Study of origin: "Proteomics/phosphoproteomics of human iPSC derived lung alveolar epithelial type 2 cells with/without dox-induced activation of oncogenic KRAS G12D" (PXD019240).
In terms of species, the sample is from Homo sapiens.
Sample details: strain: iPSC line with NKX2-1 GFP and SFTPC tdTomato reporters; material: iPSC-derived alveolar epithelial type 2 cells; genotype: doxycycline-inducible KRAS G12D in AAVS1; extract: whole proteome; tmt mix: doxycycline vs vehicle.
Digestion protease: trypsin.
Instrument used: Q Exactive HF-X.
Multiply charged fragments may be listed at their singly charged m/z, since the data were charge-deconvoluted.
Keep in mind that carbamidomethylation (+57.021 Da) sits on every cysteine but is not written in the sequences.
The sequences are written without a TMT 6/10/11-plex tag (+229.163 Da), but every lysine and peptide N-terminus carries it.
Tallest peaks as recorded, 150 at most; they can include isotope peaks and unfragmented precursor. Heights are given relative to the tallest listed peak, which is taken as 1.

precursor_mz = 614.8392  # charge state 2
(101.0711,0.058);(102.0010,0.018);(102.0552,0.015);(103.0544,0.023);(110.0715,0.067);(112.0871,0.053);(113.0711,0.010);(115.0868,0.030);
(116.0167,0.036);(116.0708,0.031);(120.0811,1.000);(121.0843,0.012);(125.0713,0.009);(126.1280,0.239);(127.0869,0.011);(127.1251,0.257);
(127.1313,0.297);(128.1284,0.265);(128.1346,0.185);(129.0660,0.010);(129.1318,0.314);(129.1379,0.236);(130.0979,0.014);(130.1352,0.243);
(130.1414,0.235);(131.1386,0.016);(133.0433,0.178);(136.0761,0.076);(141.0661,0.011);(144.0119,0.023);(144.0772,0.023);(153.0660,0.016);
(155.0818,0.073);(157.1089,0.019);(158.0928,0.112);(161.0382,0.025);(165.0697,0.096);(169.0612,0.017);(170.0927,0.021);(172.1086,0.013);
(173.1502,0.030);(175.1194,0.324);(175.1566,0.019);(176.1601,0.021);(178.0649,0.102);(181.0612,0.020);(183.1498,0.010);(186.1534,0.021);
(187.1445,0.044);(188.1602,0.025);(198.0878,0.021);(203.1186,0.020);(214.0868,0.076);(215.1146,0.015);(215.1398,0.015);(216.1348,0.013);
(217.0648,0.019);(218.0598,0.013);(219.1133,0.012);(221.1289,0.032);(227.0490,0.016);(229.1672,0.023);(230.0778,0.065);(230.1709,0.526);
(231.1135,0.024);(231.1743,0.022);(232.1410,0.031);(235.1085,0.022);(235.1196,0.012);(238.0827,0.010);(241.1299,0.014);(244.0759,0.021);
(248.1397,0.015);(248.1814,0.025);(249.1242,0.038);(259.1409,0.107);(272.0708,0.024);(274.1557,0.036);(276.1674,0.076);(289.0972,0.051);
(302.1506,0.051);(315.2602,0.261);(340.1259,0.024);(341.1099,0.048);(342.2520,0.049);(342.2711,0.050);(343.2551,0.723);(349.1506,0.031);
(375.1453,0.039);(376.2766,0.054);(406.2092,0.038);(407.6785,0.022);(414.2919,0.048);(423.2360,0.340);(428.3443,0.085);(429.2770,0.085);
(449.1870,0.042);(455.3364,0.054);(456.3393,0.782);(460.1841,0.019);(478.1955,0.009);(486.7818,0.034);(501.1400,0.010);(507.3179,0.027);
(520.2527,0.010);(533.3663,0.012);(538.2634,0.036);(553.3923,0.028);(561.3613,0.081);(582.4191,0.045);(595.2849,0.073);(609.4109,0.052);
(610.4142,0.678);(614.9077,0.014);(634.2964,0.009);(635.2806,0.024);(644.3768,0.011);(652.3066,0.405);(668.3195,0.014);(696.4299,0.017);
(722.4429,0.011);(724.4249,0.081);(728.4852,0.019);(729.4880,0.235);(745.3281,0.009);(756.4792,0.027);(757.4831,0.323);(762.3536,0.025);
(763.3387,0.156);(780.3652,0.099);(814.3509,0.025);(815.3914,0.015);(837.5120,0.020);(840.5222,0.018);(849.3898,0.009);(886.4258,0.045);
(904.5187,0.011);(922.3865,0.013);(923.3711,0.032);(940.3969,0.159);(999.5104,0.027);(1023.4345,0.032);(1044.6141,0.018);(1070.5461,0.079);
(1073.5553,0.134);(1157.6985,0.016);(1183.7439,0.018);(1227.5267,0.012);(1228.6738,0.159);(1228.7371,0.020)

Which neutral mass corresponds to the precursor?
The expression (m/z − 1.00728) × 2 evaluates to 1227.664 Da.

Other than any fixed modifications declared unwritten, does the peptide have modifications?
None.

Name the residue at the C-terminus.
Arginine (R)

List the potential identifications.
* LAFYLCGR (99%)

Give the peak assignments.
immonium R-NH3	112.0871
immonium F	120.0811
immonium F 13C	121.0843
tag reporter	126.1280
tag reporter	127.1251
tag reporter	127.1313
tag reporter	128.1284
tag reporter	128.1346
tag reporter	129.1318
tag reporter	129.1379
tag reporter	130.1352
tag reporter	130.1414
tag reporter	131.1386
immonium C(cam)	133.0433
immonium Y	136.0761
y1-H2O	157.1089
y1-NH3	158.0928
y1	175.1194
y2-NH3	215.1146
intact tag	230.1709
intact tag 13C	231.1743
y2	232.1410
a1	315.2602
b1	343.2551
y3-NH3	375.1453
b2	414.2919
a3	533.3663
b3	561.3613
y5	668.3195
a4	696.4299
b4	724.4249
y6	815.3914
b5	837.5120
y7	886.4258
p	1228.6738

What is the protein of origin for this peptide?
ARF GTPase-activating protein GIT1 (GIT1, Q9Y2X7), residues 230 to 237 (other genes whose proteins hold it: 1).

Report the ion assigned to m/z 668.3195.
For m/z 668.3195, the assignment is y5: the last 5 residues (YLCGR), charge 1+.